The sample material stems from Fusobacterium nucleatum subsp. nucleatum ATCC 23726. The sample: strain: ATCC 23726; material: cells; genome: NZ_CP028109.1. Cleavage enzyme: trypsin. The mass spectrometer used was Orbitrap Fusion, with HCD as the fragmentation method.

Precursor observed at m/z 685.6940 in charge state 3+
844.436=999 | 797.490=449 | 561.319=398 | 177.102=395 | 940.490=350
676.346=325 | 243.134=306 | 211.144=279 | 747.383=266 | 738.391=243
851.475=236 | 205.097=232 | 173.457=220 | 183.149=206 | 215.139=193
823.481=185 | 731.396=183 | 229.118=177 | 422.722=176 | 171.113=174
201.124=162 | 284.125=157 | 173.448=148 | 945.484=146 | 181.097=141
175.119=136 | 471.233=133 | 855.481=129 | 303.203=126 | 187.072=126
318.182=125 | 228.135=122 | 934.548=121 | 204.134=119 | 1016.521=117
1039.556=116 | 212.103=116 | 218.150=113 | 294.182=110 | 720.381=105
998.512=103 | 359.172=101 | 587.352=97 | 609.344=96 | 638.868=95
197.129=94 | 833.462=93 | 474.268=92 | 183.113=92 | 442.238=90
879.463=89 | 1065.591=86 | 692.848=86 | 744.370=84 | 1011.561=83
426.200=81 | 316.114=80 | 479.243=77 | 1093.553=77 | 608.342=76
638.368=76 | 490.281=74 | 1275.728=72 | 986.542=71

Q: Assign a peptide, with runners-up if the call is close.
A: LPVPNFSAGGVATPADAALMR (99%)

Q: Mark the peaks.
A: 175.119 y1 | 490.281 y4 | 561.319 y5 | 676.346 y6 | 747.383 y7 | 844.436 y8 | 422.722 y8^2 | 945.484 y9 | 1016.521 y10 | 211.144 b2 | 940.490 b10 | 1039.556 b11 | 998.512 y10-18 | 183.149 a2 | 1011.561 a11 | 228.135 GVA internal | 284.125 PAD internal | 294.182 PVP internal | 359.172 PNF internal | 426.200 PADAA internal
Likely interfering peptide: EANRIPGIYC(+57.02)FGEELVGK [z=3] - 204.134 y2 | 303.203 y3 | 471.233 b4 | 731.396 y7 | 738.391 b7 | 851.475 b8